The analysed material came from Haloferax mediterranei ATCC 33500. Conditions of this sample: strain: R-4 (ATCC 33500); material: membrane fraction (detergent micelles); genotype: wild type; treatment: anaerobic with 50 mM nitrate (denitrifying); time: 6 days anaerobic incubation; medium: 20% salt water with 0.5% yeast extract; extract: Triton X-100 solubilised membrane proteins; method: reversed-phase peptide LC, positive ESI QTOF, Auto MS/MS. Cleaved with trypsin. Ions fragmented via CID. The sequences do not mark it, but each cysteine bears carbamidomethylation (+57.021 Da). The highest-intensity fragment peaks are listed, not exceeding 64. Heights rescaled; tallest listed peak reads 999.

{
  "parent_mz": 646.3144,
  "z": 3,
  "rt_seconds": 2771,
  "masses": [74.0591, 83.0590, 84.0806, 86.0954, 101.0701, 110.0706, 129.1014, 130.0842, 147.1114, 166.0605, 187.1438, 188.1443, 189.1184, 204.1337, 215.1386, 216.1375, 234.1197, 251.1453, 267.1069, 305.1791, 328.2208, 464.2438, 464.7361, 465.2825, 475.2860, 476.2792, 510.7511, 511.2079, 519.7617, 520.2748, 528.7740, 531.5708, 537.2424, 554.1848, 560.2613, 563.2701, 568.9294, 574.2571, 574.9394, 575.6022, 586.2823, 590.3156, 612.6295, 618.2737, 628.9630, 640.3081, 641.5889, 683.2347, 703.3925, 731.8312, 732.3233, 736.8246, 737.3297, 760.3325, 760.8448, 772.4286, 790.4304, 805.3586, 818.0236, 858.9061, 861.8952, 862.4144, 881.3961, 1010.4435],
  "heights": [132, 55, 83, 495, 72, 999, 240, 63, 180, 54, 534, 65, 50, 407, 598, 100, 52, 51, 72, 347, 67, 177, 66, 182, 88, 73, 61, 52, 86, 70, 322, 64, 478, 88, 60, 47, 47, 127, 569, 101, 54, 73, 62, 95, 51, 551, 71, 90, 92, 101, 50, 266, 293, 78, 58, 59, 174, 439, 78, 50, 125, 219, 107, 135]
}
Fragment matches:
m/z 147.11: y(1)
m/z 74.06: y(1)(2+)
m/z 204.13: y(2)
m/z 305.18: y(3)
m/z 475.29: y(5)
m/z 590.32: y(6)
m/z 703.39: y(7)
m/z 790.43: y(8)
m/z 464.24: y(9)(2+)
m/z 528.77: y(10)(2+)
m/z 586.28: y(11)(2+)
m/z 736.82: y(14)(2+)
m/z 805.36: y(15)(2+)
m/z 537.24: y(15)(3+)
m/z 861.90: y(16)(2+)
m/z 612.63: y(17)(3+)
m/z 215.14: b(2)
m/z 328.22: b(3)
m/z 465.28: b(4)
m/z 881.40: b(8)
m/z 1010.44: b(9)
m/z 574.26: b(10)(2+)
m/z 731.83: b(13)(2+)
m/z 760.33: b(14)(2+)
m/z 129.10: y(1)-H2O
m/z 130.08: y(1)-NH3
m/z 772.43: y(8)-H2O
m/z 519.76: y(10)-H2O(2+)
m/z 187.14: a(2)
m/z 640.31: parent-H2O(3+)
m/z 267.11: internal EH
m/z 84.08: imm. K-NH3
m/z 86.10: imm. L/I
m/z 110.07: imm. H
m/z 737.33: y(14)(2+) iso1
Peptide candidates:
#1 TLIHGEDDEHSLDGITGK (prob. 99%)
Modifications: none | Explained intensity: 76% | Source protein: Extracellular solute-binding protein (rbsB-2, I3R826)